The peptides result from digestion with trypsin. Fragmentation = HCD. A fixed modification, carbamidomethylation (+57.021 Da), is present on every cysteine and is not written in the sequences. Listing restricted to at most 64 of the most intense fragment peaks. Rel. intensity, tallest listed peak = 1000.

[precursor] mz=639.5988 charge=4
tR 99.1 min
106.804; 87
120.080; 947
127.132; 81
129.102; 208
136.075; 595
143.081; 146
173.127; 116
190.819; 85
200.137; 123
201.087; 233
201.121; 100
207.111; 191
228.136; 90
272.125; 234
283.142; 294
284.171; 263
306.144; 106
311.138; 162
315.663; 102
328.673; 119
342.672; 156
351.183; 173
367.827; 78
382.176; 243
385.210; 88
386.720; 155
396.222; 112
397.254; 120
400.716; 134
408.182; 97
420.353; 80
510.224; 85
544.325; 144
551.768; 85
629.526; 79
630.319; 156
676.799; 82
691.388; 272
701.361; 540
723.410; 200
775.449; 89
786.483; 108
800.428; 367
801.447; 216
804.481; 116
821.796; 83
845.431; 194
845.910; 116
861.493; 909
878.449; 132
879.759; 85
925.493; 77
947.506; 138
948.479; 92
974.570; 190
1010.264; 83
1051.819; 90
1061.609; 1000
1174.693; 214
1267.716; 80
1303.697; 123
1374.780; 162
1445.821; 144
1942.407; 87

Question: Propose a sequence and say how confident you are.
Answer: FKEPQAVFYAAEISIGLFFLHK
Assignment confidence: very strong, 99%

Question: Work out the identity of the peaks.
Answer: imm. F (120.080), y1-H2O+ (129.102), imm. Y (136.075), AA internal (143.081), IS-CO internal (173.127), AE internal (201.087), IS internal (201.121), AAE internal (272.125), FY-CO internal (283.142), y2+ (284.171), YAA internal (306.144), FY internal (311.138), b5++ (315.663), b6-NH3++ (342.672), b6++ (351.183), FYA internal (382.176), PQAV internal (396.222), y3+ (397.254), b7++ (400.716), y4+ (544.325), b5+ (630.319), y5+ (691.388), b6+ (701.361), y13++ (723.410), b7+ (800.428), y6+ (804.481), y7+ (861.493), b8+ (947.506), y8+ (974.570), y9+ (1061.609), y10+ (1174.693), y12+ (1374.780), y13+ (1445.821)